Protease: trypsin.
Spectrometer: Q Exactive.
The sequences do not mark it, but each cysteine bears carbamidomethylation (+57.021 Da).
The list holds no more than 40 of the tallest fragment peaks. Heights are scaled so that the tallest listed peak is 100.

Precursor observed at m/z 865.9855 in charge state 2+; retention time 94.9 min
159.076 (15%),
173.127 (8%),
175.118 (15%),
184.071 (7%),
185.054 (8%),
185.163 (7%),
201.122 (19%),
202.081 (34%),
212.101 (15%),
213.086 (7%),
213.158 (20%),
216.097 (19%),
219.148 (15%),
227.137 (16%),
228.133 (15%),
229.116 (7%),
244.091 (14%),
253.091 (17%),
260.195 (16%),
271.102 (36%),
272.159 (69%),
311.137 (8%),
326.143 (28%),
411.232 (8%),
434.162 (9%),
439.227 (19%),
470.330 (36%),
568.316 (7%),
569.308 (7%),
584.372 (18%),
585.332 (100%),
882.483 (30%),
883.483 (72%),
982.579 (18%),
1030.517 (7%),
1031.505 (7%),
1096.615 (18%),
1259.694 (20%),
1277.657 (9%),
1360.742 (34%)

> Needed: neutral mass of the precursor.
M = (m/z − 1.00728) × 2 = 1729.956 Da.

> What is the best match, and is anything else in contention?
SALVTYNGEVINPILK, 99%

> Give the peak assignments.
159.076 is b2, 260.195 is y2, 272.159 is b3, 470.330 is y4, 584.372 is y5, 982.579 is y9, 1096.615 is y10, 1259.694 is y11, 1360.742 is y12